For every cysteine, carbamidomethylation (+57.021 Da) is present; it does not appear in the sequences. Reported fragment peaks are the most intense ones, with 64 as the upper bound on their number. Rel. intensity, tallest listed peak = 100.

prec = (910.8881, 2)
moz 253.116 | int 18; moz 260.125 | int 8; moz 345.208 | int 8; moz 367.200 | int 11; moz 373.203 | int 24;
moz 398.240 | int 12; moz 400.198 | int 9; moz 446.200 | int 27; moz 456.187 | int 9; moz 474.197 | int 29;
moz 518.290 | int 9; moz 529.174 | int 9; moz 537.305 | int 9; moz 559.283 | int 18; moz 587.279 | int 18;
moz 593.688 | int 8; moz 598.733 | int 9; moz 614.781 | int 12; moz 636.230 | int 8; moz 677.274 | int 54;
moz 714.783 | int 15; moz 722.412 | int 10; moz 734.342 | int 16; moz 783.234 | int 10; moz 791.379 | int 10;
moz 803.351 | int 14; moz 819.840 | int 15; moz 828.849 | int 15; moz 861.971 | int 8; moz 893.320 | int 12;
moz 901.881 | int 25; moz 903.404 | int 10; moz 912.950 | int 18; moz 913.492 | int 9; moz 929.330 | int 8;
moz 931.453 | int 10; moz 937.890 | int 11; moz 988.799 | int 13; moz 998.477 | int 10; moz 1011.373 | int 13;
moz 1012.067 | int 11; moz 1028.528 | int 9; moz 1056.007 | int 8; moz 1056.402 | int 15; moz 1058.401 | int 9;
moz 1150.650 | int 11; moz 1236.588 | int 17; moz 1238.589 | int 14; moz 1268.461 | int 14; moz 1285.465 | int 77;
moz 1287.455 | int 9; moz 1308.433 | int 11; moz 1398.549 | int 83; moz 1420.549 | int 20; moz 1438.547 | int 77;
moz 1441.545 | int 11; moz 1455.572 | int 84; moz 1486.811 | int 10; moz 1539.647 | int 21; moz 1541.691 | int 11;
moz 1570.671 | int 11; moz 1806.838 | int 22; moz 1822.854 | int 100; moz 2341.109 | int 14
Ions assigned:
- 253.116: y2 +SF
- 1056.402: b9
- 1285.465: b11 +DN
- 1398.549: b12 +L
- 1455.572: b13 +G
- 1438.547: b13-NH3
- 819.840: b15-NH3++
- 901.881: parent-H2O++
- 398.240: internal NLGI
Top candidate: NCGADHICQDNLGISF
Confidence: moderate

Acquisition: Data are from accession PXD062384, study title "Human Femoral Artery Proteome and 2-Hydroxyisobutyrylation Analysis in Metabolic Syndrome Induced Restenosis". Origin (species): Homo sapiens. Proteins were cut into peptides with trypsin. Spectra were acquired on timsTOF Pro. Processing: isotope clusters collapsed and converted to charge 1; other peaks left as measured.